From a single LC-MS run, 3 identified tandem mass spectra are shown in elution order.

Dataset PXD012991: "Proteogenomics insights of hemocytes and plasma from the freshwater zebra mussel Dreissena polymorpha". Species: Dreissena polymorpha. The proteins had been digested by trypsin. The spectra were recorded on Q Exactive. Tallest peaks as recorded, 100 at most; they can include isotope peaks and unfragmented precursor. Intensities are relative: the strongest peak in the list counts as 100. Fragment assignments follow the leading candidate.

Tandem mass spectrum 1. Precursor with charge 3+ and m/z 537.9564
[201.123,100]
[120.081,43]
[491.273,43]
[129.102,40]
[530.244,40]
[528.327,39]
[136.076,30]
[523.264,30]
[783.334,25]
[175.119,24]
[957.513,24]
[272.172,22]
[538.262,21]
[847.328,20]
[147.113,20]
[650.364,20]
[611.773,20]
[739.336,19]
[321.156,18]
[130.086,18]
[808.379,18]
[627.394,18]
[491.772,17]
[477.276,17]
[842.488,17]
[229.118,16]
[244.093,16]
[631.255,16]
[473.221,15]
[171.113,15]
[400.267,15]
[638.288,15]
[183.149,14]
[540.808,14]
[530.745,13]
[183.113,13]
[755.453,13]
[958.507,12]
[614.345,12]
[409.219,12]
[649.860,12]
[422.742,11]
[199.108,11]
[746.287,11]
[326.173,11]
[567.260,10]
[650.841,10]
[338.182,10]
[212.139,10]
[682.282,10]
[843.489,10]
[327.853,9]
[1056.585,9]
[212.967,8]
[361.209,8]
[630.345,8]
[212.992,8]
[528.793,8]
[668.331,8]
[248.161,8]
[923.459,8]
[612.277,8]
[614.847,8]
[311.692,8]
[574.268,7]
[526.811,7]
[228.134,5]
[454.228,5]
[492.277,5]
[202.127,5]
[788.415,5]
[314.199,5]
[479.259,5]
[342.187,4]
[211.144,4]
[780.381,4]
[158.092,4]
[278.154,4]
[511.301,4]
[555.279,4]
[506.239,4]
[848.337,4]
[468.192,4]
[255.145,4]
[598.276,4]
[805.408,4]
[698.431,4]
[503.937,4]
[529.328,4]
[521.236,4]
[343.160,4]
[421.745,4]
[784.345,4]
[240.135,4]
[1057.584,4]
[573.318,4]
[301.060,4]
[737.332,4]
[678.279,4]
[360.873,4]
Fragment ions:
y1+ +R: 175.12
y2+ +P: 272.17
y3+ +K: 400.27
y4+ +Q: 528.33
y5+ +V: 627.39
y5++: 314.20
y6+ +A: 698.43
y7+ +G: 755.45
y8+ +S: 842.49
y8++: 421.75
y9+ +D: 957.51
y9++: 479.26
y10+ +V: 1056.59
y10++: 528.79
y14+++: 503.94
b2+ +TP: 199.11
b5+ +LDQ: 555.28
y1-NH3+: 158.09
y2-NH3+: 255.15
y4-NH3+: 511.30
a2+: 171.11
internal GAV: 228.13
internal PLD: 326.17
internal DQV: 343.16
internal PLDQ: 454.23
y4+ isotope: 529.33
y8+ isotope: 843.49
y10+ isotope: 1057.58
Candidates:
- TPLDQVDSGAVQKPR isolated at M+1 - 0.99
Chemical formula: C68H115N21O24
Cleavages seen: 12 of 14
Organism: Dreissena polymorpha
Residues whose order the peaks leave open: L3-Q5

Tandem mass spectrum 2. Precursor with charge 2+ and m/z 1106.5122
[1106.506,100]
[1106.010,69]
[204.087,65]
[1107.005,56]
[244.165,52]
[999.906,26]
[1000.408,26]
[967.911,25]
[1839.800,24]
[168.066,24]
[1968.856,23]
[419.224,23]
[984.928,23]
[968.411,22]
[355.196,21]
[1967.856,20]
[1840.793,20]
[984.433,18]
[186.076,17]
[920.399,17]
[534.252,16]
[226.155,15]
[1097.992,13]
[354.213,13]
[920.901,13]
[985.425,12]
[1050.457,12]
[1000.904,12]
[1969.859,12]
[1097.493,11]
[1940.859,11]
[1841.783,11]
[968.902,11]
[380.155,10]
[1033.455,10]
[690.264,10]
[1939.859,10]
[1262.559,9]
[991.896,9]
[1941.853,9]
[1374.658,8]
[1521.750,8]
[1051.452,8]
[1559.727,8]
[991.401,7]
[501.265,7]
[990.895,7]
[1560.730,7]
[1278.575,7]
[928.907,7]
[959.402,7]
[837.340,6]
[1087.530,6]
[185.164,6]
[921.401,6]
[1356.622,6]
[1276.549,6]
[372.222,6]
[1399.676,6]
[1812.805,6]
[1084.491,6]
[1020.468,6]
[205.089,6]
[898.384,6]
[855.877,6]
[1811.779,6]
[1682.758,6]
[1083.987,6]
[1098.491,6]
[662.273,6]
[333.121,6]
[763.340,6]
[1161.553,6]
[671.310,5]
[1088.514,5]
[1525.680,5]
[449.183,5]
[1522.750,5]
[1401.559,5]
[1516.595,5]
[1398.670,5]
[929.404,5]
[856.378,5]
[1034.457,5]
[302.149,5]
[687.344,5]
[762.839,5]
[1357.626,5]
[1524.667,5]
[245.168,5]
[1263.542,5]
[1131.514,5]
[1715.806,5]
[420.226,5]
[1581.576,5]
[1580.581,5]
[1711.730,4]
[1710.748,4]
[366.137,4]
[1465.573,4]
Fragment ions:
y2+ +PK: 244.17
y3+ +Q: 372.22
y4+ +E: 501.27
y5+ +W: 687.34
y9+: 1161.55
y11+ +GR: 1374.66
y12+ +F: 1521.75
y14+ +GH: 1715.81
b3+ +TAC[+57.0215]: 333.12
b6+ +YGH: 690.26
b7+ +F: 837.34
b9+ +GR: 1050.46
b11+ +PE: 1276.55
b13+ +FT: 1524.67
b13++: 762.84
b14+ +W: 1710.75
b14++: 855.88
b15+ +E: 1839.80
b15++: 920.40
b16+ +Q: 1967.86
b16++: 984.43
y2-H2O+: 226.16
y3-H2O+: 354.21
y3-NH3+: 355.20
a6+: 662.27
a14+: 1682.76
a16+: 1939.86
parent-NH3++: 1097.49
parent++: 1106.01
y2+ isotope: 245.17
b13++ isotope: 763.34
b14++ isotope: 856.38
b15++ isotope: 920.90
b15++ 2nd isotope: 921.40
b16++ isotope: 984.93
b16++ 2nd isotope: 985.43
b9+ isotope: 1051.45
parent-NH3++ isotope: 1097.99
parent-NH3++ 2nd isotope: 1098.49
parent++ isotope: 1106.51
parent++ 2nd isotope: 1107.01
y12+ isotope: 1522.75
b13+ isotope: 1525.68
b15+ isotope: 1840.79
b15+ 2nd isotope: 1841.78
a16+ isotope: 1940.86
a16+ 2nd isotope: 1941.85
b16+ isotope: 1968.86
b16+ 2nd isotope: 1969.86
Candidates:
- TAC[+57.0215]YGHFGRPEFTWEQPK isolated at M+1 - 0.99
Chemical formula: C101H139N27O28S
Cleavages seen: 10 of 17
Organism: Dreissena polymorpha
Residues whose order the peaks leave open: T1-C3, G5-H6, G8-R9, P10-E11, F12-T13, P17-K18

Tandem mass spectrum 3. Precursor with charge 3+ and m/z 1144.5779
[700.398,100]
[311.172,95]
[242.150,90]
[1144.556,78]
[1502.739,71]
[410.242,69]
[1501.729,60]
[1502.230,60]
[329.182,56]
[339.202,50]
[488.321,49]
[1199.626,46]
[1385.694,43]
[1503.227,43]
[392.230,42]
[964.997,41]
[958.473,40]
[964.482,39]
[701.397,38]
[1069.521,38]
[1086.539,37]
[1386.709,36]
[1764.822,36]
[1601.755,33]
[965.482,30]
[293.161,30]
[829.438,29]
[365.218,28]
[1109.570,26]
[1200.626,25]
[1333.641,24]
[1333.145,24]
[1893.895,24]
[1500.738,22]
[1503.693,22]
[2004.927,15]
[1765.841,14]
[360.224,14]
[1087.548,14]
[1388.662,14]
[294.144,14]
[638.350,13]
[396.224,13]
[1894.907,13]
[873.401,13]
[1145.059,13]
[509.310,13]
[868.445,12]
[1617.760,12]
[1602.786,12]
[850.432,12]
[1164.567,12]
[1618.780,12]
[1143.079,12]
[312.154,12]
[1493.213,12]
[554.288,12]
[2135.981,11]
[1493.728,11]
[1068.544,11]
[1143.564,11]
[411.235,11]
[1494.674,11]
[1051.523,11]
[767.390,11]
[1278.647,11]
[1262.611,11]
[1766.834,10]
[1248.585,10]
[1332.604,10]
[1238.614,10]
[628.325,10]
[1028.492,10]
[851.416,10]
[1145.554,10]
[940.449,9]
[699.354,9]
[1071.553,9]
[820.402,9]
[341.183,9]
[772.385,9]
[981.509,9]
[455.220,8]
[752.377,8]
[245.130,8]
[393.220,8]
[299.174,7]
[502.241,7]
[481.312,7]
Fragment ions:
y3+ +NVK: 360.22
y4+ +K: 488.32
y6+ +PD: 700.40
y7+ +E: 829.44
y8+ +E: 958.47
y9+ +Q: 1086.54
y10+ +L: 1199.63
y11+ +W: 1385.69
y12+ +D: 1500.74
y13+ +T: 1601.76
y14+ +Y: 1764.82
y15+ +E: 1893.90
y25++: 1501.73
b2+ +QL: 242.15
b3+ +S: 329.18
y9-H2O+: 1068.54
y9-NH3+: 1069.52
y16-NH3+: 2004.93
y25-NH3++: 1493.21
b3-H2O+: 311.17
b3-NH3+: 312.15
b4-H2O+: 410.24
b12-NH3+: 1278.65
internal LQG: 299.17
internal PLQ: 339.20
internal PDK: 341.18
internal PLQG: 396.22
internal PLQGL: 509.31
internal PLQGLE: 638.35
y6+ isotope: 701.40
y9+ isotope: 1087.55
y10+ isotope: 1200.63
y11+ isotope: 1386.71
y25++ isotope: 1502.23
y25++ 2nd isotope: 1502.74
y15+ isotope: 1894.91
Candidates:
- QLSVPLQGLEETLQEYTDWLQEEPDKNVK isolated at M+2 - 0.98
Chemical formula: C152H237N37O53
Cleavages seen: 15 of 28
Organism: Dreissena polymorpha
Residues whose order the peaks leave open: Q1-L2, P5-Q14, P24-D25, N27-K29